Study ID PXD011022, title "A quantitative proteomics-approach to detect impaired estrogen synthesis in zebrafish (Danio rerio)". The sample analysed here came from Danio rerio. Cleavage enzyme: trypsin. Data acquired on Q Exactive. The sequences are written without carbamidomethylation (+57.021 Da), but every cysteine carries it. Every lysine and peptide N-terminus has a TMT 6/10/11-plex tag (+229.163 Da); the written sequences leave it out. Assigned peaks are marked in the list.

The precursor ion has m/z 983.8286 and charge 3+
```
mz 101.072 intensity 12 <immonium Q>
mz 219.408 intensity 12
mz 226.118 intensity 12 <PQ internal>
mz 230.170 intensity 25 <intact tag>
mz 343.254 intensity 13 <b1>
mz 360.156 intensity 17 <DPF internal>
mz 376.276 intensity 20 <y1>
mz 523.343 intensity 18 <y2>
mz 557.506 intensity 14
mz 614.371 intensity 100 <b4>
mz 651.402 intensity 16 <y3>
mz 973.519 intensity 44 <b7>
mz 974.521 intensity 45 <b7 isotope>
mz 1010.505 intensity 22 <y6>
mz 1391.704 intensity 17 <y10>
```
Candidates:
* IVGDPFDLNTEQGPQVDEDQFK	strong
Modified residues: only the fixed ones; Matched intensity: 93%; Bond coverage: 8 of 21; Protein's organism: Danio rerio